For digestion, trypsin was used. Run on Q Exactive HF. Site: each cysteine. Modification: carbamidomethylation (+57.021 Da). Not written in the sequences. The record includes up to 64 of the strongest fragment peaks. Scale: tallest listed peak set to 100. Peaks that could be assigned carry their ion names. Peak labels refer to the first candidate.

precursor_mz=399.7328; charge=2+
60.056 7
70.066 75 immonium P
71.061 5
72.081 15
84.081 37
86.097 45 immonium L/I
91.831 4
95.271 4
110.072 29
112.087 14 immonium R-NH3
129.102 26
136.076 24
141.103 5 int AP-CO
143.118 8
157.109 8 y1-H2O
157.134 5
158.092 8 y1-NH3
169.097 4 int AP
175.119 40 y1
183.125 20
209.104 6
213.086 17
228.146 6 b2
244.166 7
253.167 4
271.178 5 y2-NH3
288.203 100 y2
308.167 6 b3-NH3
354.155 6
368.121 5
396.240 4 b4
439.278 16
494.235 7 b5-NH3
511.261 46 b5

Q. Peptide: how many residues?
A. It contains 7 residues.

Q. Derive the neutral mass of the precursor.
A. The expression (m/z − 1.00728) × 2 evaluates to 797.451 Da.

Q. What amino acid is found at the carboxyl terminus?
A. R, that is, arginine.

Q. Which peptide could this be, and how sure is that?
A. RAPADLR
Certainty: probable

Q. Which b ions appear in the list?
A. b2, b4 and b5.

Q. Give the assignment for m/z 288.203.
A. Peak m/z 288.203 -> y2: the last 2 residues (LR), charge 1+.